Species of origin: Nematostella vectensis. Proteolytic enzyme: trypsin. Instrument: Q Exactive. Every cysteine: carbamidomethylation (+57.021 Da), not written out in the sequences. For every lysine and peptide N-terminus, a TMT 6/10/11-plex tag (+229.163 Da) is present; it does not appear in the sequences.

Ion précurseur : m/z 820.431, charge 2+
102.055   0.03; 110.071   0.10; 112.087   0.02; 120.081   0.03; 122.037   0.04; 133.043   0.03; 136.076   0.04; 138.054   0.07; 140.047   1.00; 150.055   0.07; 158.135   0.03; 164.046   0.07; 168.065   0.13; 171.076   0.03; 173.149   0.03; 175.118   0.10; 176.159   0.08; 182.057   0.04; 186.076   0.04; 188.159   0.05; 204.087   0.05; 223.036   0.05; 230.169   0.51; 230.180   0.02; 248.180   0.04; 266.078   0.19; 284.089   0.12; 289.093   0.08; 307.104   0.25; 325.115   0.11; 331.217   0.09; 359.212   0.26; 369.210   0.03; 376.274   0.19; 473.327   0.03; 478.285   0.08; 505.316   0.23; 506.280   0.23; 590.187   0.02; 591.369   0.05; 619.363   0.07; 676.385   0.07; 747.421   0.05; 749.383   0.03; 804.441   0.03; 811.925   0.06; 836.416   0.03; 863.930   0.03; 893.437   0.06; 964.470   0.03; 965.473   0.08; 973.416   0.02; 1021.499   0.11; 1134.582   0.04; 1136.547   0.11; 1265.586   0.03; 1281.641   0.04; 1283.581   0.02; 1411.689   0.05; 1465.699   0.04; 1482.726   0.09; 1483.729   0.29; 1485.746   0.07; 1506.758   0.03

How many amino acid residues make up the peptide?
Length: 11 residues.

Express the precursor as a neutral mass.
Computed: 1638.847 Da. Method: (m/z − 1.00728) × 2.

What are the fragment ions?
imm(E) 102.055
imm(F) 120.081
tag ion 230.169
a1 331.217
b1 359.212
y1 376.274
a2 478.285
y2 505.316
b2 506.280
a3 591.369
b3 619.363
b4 676.385
b5 747.421
y4 749.383
b6 804.441
y5 836.416
y6 893.437
y7 964.470
y8 1021.499
y9 1134.582
y10 1281.641

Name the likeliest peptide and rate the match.
EFIGAGSEDEK (very high)

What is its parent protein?
Reticulocalbin-3 (NEMVEDRAFT_v1g248118, A7SYN5), residues 262 to 272.